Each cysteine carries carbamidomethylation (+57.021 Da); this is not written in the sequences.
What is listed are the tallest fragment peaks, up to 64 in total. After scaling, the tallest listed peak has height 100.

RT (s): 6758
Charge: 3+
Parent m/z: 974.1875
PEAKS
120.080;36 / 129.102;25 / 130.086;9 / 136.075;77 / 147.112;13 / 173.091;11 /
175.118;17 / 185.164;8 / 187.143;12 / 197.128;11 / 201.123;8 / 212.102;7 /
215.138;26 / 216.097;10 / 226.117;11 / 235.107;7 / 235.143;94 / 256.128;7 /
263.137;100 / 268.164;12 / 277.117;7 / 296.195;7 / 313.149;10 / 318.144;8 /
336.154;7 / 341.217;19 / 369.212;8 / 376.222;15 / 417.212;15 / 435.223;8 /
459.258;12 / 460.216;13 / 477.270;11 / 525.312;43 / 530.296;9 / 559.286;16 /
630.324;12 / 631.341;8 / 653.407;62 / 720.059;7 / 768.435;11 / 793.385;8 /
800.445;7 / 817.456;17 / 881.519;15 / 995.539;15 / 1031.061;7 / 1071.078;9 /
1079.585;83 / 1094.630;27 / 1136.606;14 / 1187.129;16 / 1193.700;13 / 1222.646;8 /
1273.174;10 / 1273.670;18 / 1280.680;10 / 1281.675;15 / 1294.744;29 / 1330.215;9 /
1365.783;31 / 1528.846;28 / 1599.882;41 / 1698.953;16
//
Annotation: imm(F) 120.080, imm(Y) 136.075, TA internal 173.091, y1 175.118, IT-CO internal 187.143, PV internal 197.128, TV internal 201.123, NP internal 212.102, IT internal 215.138, TN internal 216.097, PAG internal 226.117, SF internal 235.107, a2 235.143, b2 263.137, TNP internal 313.149, YAT-H2O internal 318.144, YAT internal 336.154, b3 376.222, YATV internal 435.223, b4-H2O 459.258, PAGSF internal 460.216, b4 477.270, y5 525.312, b5-H2O 530.296, PAGSFV internal 559.286, b6-H2O 631.341, y6 653.407, y7 768.435, y15^2+ 800.445, y8 881.519, y19^2+ 995.539, y20^2+ 1031.061, y21-NH3^2+ 1071.078, y21^2+ 1079.585, y10 1094.630, y22^2+ 1136.606, y23^2+ 1187.129, y11 1193.700, y24^2+ 1222.646, y25^2+ 1273.174, y25^2+ isotope 1273.670, y12 1294.744, y13 1365.783, y14 1528.846, y15 1599.882, y16 1698.953
Sequence: YVITATNPAGSFVAYATVNVLDKPGPVR
Probability correct: 99%
Modified residues: none; Chemical formula: C134H210N34O39; Precursor mass error: -3.0 ppm; Share of listed intensity explained: 83%; Protein: Titin (Ttn, A2ASS6); Residues: 20063-20090; Species: Mus musculus; Measured neutral mass: 2919.541 Da

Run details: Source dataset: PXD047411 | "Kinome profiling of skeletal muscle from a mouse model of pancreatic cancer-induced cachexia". The sample was sourced from Mus musculus. The study examines how pancreatic cancer-induced cachexia changes the active kinome of skeletal muscle. Mice received orthotopic pancreatic cancer cells or a sham surgery. Quadriceps muscle was collected when tumour-bearing mice showed cachexia and was profiled by kinase inhibitor bead enrichment and LC-MS/MS. Recorded for this sample: strain: C57BL/6J; material: quadriceps muscle; extract: multiplexed kinase inhibitor bead enrichment. The digesting enzyme was trypsin. Mass spectrometer Q Exactive HF, fragmentation HCD.